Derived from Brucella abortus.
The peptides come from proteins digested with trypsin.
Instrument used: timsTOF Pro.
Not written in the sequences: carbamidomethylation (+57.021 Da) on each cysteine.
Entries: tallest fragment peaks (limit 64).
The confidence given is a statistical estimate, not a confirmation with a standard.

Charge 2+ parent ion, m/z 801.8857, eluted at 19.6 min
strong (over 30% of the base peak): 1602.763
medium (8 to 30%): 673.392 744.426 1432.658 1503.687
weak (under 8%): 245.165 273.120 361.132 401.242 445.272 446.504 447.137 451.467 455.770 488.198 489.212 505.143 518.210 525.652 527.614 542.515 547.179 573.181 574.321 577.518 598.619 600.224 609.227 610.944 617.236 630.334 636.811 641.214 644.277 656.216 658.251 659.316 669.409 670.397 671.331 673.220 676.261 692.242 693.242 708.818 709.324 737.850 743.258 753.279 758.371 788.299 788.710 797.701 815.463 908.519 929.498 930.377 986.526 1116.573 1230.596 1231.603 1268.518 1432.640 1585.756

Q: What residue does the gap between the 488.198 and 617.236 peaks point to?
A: Peak-to-peak difference 129.038; matches glutamate (E), residue mass 129.043.

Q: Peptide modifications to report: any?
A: Yes. The peptide carries the following: deamidation on N3.

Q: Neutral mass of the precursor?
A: It comes to 1601.757 Da, via (m/z − 1.00728) × 2.

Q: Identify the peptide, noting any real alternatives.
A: VAN[Deamidated]SDEGNAAVEQAVK (near certain, 99%)

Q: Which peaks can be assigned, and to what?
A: 445.27: y4; 574.32: y5; 673.39: y6; 744.43: y7; 815.46: y8; 929.50: y9; 986.53: y10; 1230.60: y12; 659.32: y13 2+; 1432.66: y14; 1503.69: y15; 488.20: b5; 617.24: b6; 788.30: b8; 930.38: b10; 1268.52: b13-H2O; 1602.76: precursor; 447.14: internal N[Deamidated]SDE

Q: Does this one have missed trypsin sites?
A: There are none.

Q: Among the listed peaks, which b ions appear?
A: b5, b6, b8 and b10.